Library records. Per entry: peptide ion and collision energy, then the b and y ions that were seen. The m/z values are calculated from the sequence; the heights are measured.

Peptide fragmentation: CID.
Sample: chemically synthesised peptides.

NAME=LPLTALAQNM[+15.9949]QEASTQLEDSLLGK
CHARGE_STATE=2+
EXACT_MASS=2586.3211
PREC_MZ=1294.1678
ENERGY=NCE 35
* 425.276  10 (b4)
* 430.302  30 (y4)
* 496.313  80 (b5)
* 517.334  90 (y5)
* 609.397  110 (b6)
* 631.335  20 (y12++)
* 632.361  130 (y6)
* 680.434  80 (b7)
* 695.857  50 (y13++)
* 759.886  30 (y14++)
* 761.404  170 (y7)
* 808.493  140 (b8)
* 874.488  240 (y8)
* 890.425  20 (y16++)
* 922.536  80 (b9)
* 954.454  20 (y17++)
* 989.973  30 (y18++)
* 1002.547  150 (y9)
* 1046.515  40 (y19++)
* 1069.571  90 (b10)
* 1082.034  40 (y20++)
* 1103.594  310 (y10)
* 1132.557  70 (y21++)
* 1189.099  70 (y22++)
* 1190.626  500 (y11)
* 1197.630  140 (b11)
* 1237.626  120 (y23++)
* 1261.663  999 (y12)
* 1326.672  150 (b12)
* 1390.706  210 (y13)
* 1397.709  230 (b13)
* 1484.741  70 (b14)
* 1518.765  150 (y14)
* 1585.789  70 (b15)
* 1665.800  200 (y15)
* 1713.848  90 (b16)
* 1779.843  340 (y16)
* 1826.932  120 (b17)
* 1907.901  180 (y17)
* 1955.974  70 (b18)
* 1978.939  310 (y18)

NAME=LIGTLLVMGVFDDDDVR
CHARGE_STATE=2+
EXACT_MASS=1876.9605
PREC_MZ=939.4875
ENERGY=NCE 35
* 385.245  57 (b4)
* 389.214  114 (y3)
* 498.329  143 (b5)
* 504.241  86 (y4)
* 611.413  314 (b6)
* 619.268  200 (y5)
* 634.285  86 (y11++)
* 690.827  114 (y12++)
* 710.481  228 (b7)
* 734.295  342 (y6)
* 747.369  86 (y13++)
* 797.893  171 (y14++)
* 826.403  371 (y15++)
* 841.522  314 (b8)
* 881.364  885 (y7)
* 882.945  457 (y16++)
* 898.543  257 (b9)
* 980.432  314 (y8)
* 997.611  285 (b10)
* 1037.453  999 (y9)
* 1144.680  200 (b11)
* 1168.494  657 (y10)
* 1259.707  86 (b12)
* 1267.562  457 (y11)
* 1374.734  57 (b13)
* 1380.646  228 (y12)
* 1489.761  29 (b14)
* 1493.730  86 (y13)
* 1604.788  86 (b15)
* 1703.856  114 (b16)

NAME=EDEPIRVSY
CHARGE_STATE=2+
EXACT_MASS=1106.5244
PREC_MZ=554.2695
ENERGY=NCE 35
* 182.081  430 (y1)
* 245.077  70 (b2)
* 269.113  470 (y2)
* 319.187  10 (y5++)
* 368.182  999 (y3)
* 370.682  40 (b6++)
* 374.119  210 (b3)
* 420.217  20 (b7++)
* 432.235  50 (y7++)
* 463.733  230 (b8++)
* 489.748  10 (y8++)
* 524.283  759 (y4)
* 584.256  80 (b5)
* 637.367  70 (y5)
* 734.420  819 (y6)
* 740.357  120 (b6)
* 839.426  180 (b7)
* 863.462  130 (y7)
* 926.458  290 (b8)

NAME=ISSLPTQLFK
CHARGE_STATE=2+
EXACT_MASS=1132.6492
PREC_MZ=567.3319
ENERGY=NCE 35
* 201.123  110 (b2)
* 288.155  50 (b3)
* 294.181  30 (y2)
* 367.216  250 (y6++)
* 401.239  110 (b4)
* 407.265  20 (y3)
* 423.758  10 (y7++)
* 467.274  80 (y8++)
* 510.790  30 (y9++)
* 535.324  20 (y4)
* 636.372  20 (y5)
* 733.424  999 (y6)
* 840.483  10 (b8)
* 846.508  80 (y7)
* 933.540  370 (y8)
* 987.551  20 (b9)
* 1020.572  80 (y9)